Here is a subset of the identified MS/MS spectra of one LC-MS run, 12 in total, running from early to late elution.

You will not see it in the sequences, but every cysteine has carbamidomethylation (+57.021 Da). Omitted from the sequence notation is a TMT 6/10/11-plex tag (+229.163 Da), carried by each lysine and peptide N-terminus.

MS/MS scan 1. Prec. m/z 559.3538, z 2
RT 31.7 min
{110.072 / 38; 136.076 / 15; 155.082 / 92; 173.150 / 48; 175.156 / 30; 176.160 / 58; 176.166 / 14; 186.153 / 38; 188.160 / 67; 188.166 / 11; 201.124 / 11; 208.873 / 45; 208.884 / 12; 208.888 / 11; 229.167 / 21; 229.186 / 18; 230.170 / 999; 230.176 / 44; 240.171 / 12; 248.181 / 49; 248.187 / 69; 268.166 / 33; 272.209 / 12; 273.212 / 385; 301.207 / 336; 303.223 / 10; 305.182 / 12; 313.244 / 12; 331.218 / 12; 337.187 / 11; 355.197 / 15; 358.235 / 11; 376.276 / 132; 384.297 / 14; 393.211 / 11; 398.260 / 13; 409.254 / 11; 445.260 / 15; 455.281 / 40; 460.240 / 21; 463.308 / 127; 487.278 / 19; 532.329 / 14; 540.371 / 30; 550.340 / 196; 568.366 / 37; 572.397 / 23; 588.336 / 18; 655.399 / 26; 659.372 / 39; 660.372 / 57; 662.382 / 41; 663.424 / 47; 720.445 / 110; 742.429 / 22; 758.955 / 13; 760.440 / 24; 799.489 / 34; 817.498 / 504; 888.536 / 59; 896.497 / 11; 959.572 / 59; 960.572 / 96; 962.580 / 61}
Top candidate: APGLSSK
How sure: 99%
Measured neutral mass: 1116.693 Da
What each peak is: internal PG (155.082) | internal LS (201.124) | cleaved tag (230.170) | internal PGL (268.166) | a1 (273.212) | b1 (301.207) | internal PGLS (355.197) | y1 (376.276) | b2 (398.260) | y6^2 (409.254) | b3 (455.281) | y2 (463.308) | y3-H2O (532.329) | a4 (540.371) | y3 (550.340) | b4 (568.366) | b5 (655.399) | y4 (663.424) | y5 (720.445) | b6 (742.429) | y6-H2O (799.489) | y6 (817.498)

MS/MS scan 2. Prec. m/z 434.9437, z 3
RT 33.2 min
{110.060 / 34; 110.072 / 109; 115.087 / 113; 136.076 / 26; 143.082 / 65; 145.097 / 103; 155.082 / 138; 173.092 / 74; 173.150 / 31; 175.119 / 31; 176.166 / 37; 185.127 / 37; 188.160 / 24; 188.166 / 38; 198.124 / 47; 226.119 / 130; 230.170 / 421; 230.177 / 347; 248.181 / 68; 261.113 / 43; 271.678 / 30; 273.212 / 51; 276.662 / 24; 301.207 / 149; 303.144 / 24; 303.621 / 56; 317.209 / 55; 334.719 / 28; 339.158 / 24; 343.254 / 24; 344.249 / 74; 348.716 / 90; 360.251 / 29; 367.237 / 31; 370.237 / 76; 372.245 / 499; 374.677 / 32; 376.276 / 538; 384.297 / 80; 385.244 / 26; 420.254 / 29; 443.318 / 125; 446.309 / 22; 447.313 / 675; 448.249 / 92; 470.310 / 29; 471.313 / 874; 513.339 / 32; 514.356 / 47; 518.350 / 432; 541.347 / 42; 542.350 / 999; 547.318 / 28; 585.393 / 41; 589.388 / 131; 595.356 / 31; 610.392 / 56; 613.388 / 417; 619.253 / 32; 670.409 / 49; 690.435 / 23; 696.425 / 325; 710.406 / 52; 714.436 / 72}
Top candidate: AAVAATAAAK
How sure: 99%
Measured neutral mass: 1301.809 Da
What each peak is: internal AA-CO (115.087) | internal AA (143.082) | internal AT-CO (145.097) | internal AT-H2O (155.082) | internal AT (173.092) | cleaved tag (230.170) | a1 (273.212) | b1 (301.207) | a2 (344.249) | b2 (372.245) | y1 (376.276) | a3 (443.318) | y2 (447.313) | b3 (471.313) | a4 (514.356) | y3 (518.350) | b4 (542.350) | a5 (585.393) | y4 (589.388) | b5 (613.388) | y5 (690.435) | b6-H2O (696.425) | b6 (714.436)

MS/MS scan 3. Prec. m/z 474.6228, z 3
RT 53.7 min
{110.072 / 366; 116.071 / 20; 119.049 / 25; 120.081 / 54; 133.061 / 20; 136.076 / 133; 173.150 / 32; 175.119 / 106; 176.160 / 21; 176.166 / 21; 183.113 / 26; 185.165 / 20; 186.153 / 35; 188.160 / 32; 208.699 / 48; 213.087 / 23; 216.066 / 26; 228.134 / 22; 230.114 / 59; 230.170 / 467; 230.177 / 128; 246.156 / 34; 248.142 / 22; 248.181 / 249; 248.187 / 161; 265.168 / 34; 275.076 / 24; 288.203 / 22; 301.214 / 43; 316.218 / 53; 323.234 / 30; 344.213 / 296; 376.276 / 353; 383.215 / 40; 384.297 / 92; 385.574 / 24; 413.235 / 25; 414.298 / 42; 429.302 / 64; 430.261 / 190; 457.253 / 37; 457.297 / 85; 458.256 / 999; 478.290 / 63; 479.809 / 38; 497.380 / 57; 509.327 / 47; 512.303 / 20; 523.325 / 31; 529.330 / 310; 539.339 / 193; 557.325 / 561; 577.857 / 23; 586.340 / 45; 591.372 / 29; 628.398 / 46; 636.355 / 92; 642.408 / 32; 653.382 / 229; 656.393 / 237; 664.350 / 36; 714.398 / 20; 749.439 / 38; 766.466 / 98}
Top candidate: NNVVINYK
How sure: 99%
Measured neutral mass: 1420.847 Da
What each peak is: imm(Y) (136.076) | internal IN (228.134) | cleaved tag (230.170) | a1 (316.218) | b1 (344.213) | y1 (376.276) | a2 (430.261) | b2 (458.256) | a3 (529.330) | y2 (539.339) | b3 (557.325) | a4 (628.398) | y3-NH3 (636.355) | y3 (653.382) | b4 (656.393) | y4-NH3 (749.439) | y4 (766.466)

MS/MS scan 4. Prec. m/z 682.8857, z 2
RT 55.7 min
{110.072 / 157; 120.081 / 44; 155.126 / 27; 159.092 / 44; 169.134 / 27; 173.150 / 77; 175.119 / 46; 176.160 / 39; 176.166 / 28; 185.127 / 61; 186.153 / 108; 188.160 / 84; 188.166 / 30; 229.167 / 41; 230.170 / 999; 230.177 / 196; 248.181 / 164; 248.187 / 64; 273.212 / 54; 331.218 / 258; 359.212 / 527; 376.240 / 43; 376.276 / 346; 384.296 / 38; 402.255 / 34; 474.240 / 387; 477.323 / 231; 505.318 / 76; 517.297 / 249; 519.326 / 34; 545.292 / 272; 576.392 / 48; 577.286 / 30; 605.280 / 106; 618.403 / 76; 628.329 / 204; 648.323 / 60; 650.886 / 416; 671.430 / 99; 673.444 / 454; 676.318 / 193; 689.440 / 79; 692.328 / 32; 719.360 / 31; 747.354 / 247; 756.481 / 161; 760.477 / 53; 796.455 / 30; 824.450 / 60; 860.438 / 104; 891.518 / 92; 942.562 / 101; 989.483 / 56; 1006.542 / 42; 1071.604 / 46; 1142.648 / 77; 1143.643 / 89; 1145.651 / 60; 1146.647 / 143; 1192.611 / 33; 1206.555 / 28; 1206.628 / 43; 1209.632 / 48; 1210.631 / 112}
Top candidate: EWM[+15.9949]PVTK
How sure: 95%
Measured neutral mass: 1363.757 Da
What each peak is: imm(W) (159.092) | cleaved tag (230.170) | a1 (331.218) | b1 (359.212) | y1 (376.276) | y2 (477.323) | a2 (517.297) | b2 (545.292) | y3 (576.392) | b3-CH4SO (628.329) | parent-CH4SO^2 (650.886) | y4 (673.444) | b3 (692.328) | y5-CH4SO (756.481) | b5-CH4SO (824.450) | y6-CH4SO (942.562)
Probably co-isolated: EDMAALEK, charge 2, m/z 682.88; its peaks: b2 (474.240) | y2 (505.318) | b3 (605.280) | y3 (618.403) | b4 (676.318) | y4 (689.440) | b5 (747.354) | y5 (760.477) | b6 (860.438) | y6 (891.518) | b7 (989.483) | y7 (1006.542)

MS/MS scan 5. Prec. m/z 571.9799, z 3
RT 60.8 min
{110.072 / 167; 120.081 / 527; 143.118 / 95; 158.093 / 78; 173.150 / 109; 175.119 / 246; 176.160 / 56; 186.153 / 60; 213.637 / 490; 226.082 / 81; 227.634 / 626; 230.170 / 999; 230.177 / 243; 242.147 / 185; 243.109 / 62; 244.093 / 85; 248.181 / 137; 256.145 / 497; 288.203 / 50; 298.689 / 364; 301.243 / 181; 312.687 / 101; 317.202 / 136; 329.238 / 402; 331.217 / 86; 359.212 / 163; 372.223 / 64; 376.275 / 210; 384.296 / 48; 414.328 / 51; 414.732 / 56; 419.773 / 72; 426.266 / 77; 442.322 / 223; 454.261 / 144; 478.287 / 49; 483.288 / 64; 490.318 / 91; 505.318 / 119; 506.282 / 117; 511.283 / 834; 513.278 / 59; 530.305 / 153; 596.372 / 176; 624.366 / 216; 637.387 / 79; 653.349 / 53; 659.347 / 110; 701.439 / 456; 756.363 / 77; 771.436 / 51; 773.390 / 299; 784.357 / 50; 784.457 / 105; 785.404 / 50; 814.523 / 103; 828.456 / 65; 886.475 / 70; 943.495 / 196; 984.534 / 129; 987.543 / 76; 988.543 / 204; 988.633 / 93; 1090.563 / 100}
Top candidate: SHGLFGLNENQLR
How sure: 99%
Measured neutral mass: 1712.918 Da
What each peak is: imm(H) (110.072) | imm(F) (120.081) | y1-NH3 (158.093) | y1 (175.119) | internal NE-H2O (226.082) | b2^2 (227.634) | cleaved tag (230.170) | internal QL (242.147) | internal NQ (243.109) | internal NE (244.093) | b3^2 (256.145) | y2 (288.203) | b4^2 (312.687) | b1 (317.202) | b6^2 (414.732) | a2 (426.266) | b2 (454.261) | a3 (483.288) | b3 (511.283) | y4-NH3 (513.278) | y4 (530.305) | a4 (596.372) | b4 (624.366) | y5 (659.347) | y6-NH3 (756.363) | b5 (771.436) | y6 (773.390) | b6 (828.456) | y7 (886.475) | y8 (943.495) | y9 (1090.563)

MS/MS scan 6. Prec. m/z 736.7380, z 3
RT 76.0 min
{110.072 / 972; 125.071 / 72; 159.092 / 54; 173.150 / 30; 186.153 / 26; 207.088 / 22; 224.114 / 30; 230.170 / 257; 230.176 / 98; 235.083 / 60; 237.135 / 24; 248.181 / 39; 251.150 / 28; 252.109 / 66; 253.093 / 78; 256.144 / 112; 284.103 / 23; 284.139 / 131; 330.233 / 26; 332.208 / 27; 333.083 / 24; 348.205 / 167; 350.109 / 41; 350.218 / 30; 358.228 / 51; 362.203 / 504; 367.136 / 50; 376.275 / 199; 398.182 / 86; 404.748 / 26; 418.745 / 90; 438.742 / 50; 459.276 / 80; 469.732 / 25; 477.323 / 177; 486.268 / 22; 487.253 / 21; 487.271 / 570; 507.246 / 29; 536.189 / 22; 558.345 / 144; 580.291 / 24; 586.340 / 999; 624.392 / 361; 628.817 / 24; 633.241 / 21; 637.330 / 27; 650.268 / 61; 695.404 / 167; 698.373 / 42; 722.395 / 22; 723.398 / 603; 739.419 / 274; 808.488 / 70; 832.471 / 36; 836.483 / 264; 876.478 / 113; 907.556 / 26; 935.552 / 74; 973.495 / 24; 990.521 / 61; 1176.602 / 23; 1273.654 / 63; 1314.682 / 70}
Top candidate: GAEVHLVPWNHDFTK
How sure: 99%
Measured neutral mass: 2207.192 Da
What each peak is: imm(H) (110.072) | imm(W) (159.092) | internal NH-CO (224.114) | cleaved tag (230.170) | internal VH (237.135) | internal HL (251.150) | internal NH (252.109) | internal HD (253.093) | internal PW-CO (256.144) | internal PW (284.139) | a2 (330.233) | internal VHL (350.218) | b2 (358.228) | b5^2 (362.203) | internal NHD (367.136) | y1 (376.275) | internal PWN (398.182) | b6^2 (418.745) | y5^2 (438.742) | a3 (459.276) | y2 (477.323) | y6-NH3^2 (487.253) | b3 (487.271) | a4 (558.345) | y7-NH3^2 (580.291) | b4 (586.340) | y3 (624.392) | y8-NH3^2 (628.817) | y8^2 (637.330) | internal PWNHD (650.268) | a5 (695.404) | y4-NH3 (722.395) | b5 (723.398) | y4 (739.419) | a6 (808.488) | b6 (836.483) | y5 (876.478) | a7 (907.556) | b7 (935.552) | y6-NH3 (973.495) | y6 (990.521) | y7 (1176.602) | y8 (1273.654)

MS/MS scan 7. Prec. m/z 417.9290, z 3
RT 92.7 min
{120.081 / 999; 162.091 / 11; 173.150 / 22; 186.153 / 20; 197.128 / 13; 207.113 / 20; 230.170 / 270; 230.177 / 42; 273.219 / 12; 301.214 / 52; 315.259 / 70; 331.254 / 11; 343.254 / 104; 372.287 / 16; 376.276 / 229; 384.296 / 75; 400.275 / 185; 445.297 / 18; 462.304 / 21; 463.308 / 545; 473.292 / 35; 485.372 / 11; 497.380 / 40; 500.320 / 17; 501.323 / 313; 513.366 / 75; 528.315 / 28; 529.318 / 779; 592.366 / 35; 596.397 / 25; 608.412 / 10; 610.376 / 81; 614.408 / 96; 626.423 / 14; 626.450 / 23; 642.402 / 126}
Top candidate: IGELFSK
How sure: 99%
Measured neutral mass: 1250.765 Da
What each peak is: imm(F) (120.081) | cleaved tag (230.170) | a1 (315.259) | b1 (343.254) | y1 (376.276) | b2 (400.275) | y2-H2O (445.297) | y2 (463.308) | a3 (501.323) | b3 (529.318) | y3-H2O (592.366) | y3 (610.376) | a4 (614.408) | b4 (642.402)

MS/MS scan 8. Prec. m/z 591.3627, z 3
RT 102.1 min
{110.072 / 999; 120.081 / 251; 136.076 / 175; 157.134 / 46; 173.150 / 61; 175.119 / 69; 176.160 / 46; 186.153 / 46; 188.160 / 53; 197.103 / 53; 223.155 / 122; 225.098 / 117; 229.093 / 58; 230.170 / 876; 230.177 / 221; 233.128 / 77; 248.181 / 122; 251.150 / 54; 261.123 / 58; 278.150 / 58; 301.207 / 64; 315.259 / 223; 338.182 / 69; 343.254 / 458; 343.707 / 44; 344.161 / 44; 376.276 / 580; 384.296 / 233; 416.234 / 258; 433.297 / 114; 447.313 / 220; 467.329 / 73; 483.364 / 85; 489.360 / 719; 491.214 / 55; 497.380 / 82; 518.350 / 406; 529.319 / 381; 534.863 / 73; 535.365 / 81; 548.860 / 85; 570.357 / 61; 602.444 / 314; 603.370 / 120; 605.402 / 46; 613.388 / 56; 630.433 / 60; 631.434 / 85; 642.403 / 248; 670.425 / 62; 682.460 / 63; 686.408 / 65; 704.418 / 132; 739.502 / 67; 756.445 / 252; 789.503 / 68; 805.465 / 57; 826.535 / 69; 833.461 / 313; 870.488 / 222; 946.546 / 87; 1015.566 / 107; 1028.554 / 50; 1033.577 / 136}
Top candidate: IPYTELSHIIK
How sure: 99%
Measured neutral mass: 1771.066 Da
What each peak is: imm(H) (110.072) | imm(Y) (136.076) | internal SH-CO (197.103) | internal HI-CO (223.155) | internal SH (225.098) | cleaved tag (230.170) | internal PY-CO (233.128) | internal HI (251.150) | internal PY (261.123) | a1 (315.259) | internal LSH (338.182) | b1 (343.254) | y1 (376.276) | y2 (489.360) | internal PYTE (491.214) | y3 (602.444) | b3 (603.370) | b4-H2O (686.408) | b4 (704.418) | y4 (739.502) | a5 (805.465) | y5 (826.535) | b5 (833.461) | b6 (946.546) | b7-H2O (1015.566) | b7 (1033.577)

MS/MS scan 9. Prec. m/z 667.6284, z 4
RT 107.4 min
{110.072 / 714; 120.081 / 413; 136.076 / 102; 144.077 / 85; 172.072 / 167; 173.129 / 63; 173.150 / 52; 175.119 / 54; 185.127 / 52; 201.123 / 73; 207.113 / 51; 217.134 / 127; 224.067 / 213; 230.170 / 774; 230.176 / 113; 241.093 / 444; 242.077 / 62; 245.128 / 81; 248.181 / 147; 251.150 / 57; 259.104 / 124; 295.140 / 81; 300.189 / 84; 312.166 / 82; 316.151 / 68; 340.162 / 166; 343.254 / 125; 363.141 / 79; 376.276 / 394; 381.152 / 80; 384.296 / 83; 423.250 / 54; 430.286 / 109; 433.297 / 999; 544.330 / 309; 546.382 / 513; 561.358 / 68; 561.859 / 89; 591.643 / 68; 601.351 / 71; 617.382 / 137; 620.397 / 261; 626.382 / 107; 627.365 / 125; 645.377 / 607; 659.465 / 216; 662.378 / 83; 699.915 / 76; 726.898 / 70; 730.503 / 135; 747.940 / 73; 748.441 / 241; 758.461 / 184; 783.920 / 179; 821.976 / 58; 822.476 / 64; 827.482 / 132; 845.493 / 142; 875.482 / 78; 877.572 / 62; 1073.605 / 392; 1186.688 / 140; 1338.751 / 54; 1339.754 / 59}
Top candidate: LSNTLSLDIHENHSFALLGK
How sure: 99%
Measured neutral mass: 2666.484 Da
What each peak is: imm(H) (110.072) | imm(F) (120.081) | internal LS-CO (173.129) | internal AL (185.127) | internal LS (201.123) | cleaved tag (230.170) | internal IH (251.150) | internal SLD (316.151) | b1 (343.254) | internal HEN-H2O (363.141) | y1 (376.276) | internal HEN (381.152) | b2 (430.286) | y2 (433.297) | b3 (544.330) | y3 (546.382) | a4 (617.382) | b4-H2O (627.365) | b4 (645.377) | y4 (659.465) | b10^2 (662.378) | b11^2 (726.898) | y5 (730.503) | b5 (758.461) | b12^2 (783.920) | b6-H2O (827.482) | b6 (845.493) | y6 (877.572) | b8 (1073.605) | b9 (1186.688)

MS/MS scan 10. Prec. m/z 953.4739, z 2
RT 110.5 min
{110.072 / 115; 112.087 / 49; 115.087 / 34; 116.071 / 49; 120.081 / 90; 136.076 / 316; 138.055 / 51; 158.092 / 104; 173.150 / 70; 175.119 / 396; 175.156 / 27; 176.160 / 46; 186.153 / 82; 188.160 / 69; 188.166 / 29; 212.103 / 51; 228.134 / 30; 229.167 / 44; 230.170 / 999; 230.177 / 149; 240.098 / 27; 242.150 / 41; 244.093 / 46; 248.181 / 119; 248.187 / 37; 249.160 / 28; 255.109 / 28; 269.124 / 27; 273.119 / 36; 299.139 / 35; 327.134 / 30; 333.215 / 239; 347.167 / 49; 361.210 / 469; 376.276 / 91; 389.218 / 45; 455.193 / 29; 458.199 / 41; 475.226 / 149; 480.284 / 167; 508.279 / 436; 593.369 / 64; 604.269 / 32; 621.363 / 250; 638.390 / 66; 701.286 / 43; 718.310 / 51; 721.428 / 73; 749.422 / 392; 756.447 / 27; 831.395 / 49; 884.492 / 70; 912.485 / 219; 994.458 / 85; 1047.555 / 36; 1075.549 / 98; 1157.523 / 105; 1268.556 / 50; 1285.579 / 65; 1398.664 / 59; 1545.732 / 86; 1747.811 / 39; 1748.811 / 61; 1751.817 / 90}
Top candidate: MFLQYYLNEQGDR
How sure: 99%
Measured neutral mass: 1904.933 Da
What each peak is: imm(R-NH3) (112.087) | imm(F) (120.081) | imm(Y) (136.076) | y1-NH3 (158.092) | y1 (175.119) | internal LN (228.134) | cleaved tag (230.170) | internal LQ (242.150) | internal NE (244.093) | y2-NH3 (273.119) | internal YY-CO (299.139) | internal YY (327.134) | a1 (333.215) | y3 (347.167) | b1 (361.210) | internal FLQ (389.218) | internal QYY (455.193) | y4-NH3 (458.199) | y4 (475.226) | a2 (480.284) | b2 (508.279) | a3 (593.369) | y5 (604.269) | b3 (621.363) | y6-NH3 (701.286) | y6 (718.310) | a4 (721.428) | b4 (749.422) | y7 (831.395) | a5 (884.492) | b5 (912.485) | y8 (994.458) | a6 (1047.555) | b6 (1075.549) | y9 (1157.523) | y10-NH3 (1268.556) | y10 (1285.579) | y11 (1398.664) | y12 (1545.732)

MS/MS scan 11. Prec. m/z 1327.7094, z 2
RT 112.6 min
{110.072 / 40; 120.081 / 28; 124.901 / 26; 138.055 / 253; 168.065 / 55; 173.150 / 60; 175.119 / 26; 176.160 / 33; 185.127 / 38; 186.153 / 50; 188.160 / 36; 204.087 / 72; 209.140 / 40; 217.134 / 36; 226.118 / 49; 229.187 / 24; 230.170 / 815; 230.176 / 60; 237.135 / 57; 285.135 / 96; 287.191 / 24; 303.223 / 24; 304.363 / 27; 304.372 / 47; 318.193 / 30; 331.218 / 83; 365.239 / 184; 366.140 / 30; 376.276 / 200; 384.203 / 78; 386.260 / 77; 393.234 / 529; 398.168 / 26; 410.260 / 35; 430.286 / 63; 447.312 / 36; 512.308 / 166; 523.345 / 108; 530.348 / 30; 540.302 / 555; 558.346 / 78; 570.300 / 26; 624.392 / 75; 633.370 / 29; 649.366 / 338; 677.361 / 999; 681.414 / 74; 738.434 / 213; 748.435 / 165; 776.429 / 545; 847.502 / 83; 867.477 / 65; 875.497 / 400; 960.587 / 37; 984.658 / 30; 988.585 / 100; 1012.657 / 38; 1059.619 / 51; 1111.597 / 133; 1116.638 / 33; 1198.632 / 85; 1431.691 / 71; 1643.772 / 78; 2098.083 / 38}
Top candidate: YFHVVIAGPQDSPFEGGTFK
How sure: 99%
Measured neutral mass: 2653.404 Da
What each peak is: imm(H) (110.072) | imm(F) (120.081) | internal IA (185.127) | internal HV-CO (209.140) | internal PQ (226.118) | cleaved tag (230.170) | internal HV (237.135) | internal FH (285.135) | a1 (365.239) | y1 (376.276) | internal FHV (384.203) | b1 (393.234) | internal GPQD (398.168) | a2 (512.308) | y2 (523.345) | b2 (540.302) | y3 (624.392) | a3 (649.366) | b3 (677.361) | y4 (681.414) | y5 (738.434) | a4 (748.435) | b4 (776.429) | a5 (847.502) | y6 (867.477) | b5 (875.497) | a6 (960.587) | b6 (988.585) | b7 (1059.619) | y8 (1111.597) | b8 (1116.638) | y9 (1198.632) | y18-NH3 (2098.083)

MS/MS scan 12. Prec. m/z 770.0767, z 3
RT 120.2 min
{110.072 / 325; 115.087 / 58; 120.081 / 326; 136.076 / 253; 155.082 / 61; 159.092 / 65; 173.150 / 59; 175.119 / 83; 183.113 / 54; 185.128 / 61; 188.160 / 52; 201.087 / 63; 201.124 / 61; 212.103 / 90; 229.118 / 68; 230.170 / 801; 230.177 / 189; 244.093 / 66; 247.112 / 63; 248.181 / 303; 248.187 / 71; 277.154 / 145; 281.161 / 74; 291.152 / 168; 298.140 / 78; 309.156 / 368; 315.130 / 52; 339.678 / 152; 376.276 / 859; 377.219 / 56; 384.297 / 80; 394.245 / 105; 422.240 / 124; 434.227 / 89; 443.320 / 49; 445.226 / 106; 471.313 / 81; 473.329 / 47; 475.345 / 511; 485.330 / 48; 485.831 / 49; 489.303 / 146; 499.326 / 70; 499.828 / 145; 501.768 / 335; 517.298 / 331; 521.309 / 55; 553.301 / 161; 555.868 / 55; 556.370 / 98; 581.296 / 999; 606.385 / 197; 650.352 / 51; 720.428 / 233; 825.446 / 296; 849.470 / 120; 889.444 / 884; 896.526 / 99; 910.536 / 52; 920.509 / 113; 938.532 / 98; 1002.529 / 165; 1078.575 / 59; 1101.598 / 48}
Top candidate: M[+15.9949]GFPPNIVESAAENMVK
How sure: 99%
Measured neutral mass: 2307.208 Da
What each peak is: imm(F) (120.081) | internal AE (201.087) | internal VE-CO (201.124) | internal PN (212.103) | internal VE (229.118) | cleaved tag (230.170) | internal EN (244.093) | internal PPN (309.156) | internal AEN (315.130) | y1 (376.276) | internal PPNI (422.240) | b2 (434.227) | y2 (475.345) | b3-CH4SO (517.298) | internal PPNIV (521.309) | a3 (553.301) | b3 (581.296) | y3 (606.385) | internal PPNIVE (650.352) | y4 (720.428) | b6-CH4SO (825.446) | y5 (849.470) | b6 (889.444) | y6 (920.509) | b7-CH4SO (938.532) | b7 (1002.529) | y8 (1078.575) | b8 (1101.598)

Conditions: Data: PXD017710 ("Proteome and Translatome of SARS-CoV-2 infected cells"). The sample analysed here came from Homo sapiens. Recorded for this sample: run type: fraction series; material: cells; fraction: 6. Proteins were proteolysed with trypsin. Instrument and fragmentation method: Q Exactive HF, HCD.